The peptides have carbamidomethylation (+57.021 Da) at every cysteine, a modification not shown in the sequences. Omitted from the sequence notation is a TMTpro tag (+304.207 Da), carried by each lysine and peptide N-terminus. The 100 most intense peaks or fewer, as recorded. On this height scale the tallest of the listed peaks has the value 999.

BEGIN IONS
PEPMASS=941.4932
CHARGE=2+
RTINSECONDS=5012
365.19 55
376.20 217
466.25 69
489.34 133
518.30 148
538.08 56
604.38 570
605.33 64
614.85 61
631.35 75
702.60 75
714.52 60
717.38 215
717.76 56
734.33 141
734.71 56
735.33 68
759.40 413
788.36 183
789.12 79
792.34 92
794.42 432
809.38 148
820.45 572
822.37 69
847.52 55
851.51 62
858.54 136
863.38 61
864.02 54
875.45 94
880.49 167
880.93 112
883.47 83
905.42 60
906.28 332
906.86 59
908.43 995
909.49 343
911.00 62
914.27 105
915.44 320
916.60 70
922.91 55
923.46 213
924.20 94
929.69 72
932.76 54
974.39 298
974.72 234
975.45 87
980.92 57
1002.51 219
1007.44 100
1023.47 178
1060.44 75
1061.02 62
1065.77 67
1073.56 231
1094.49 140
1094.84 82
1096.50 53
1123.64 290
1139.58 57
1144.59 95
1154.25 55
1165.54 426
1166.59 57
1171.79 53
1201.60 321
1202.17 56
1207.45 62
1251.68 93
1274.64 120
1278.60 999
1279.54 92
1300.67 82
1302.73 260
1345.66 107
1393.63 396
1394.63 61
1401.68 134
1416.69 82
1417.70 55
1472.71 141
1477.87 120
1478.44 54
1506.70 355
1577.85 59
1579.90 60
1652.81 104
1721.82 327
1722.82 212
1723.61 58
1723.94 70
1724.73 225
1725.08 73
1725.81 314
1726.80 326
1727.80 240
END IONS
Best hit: AIDIAADNWAAYAGR
Posterior probability: 99%
Modified residues: only the fixed ones
Theoretical neutral mass: 1880.9706 Da
Precursor mass error: +0.7 ppm
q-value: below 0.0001
Species: Streptomyces formicae
Order not fixed by the main ion series: A13-R15
Peak annotations:
- b1, 376.20
- y4, 466.25
- b2, 489.34
- b3, 604.38
- b3 isotope, 605.33
- b4, 717.38
- b5, 788.36
- y7, 794.42
- y8, 908.43
- y8 isotope, 909.49
- b7, 974.39
- y9, 1023.47
- y10, 1094.49
- y11, 1165.54
- y11 isotope, 1166.59
- b9, 1274.64
- y12, 1278.60
- y12 isotope, 1279.54
- b10, 1345.66
- y13, 1393.63
- y13 isotope, 1394.63
- b11, 1416.69
- b11 isotope, 1417.70
- y14, 1506.70
- b12, 1579.90

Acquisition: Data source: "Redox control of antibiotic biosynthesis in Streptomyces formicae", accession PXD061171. The analysed material came from Streptomyces formicae. Digestion enzyme: trypsin. MS instrument: Orbitrap Eclipse | fragmentation: CID. MS2 resolution: low (0.5 m/z tolerance).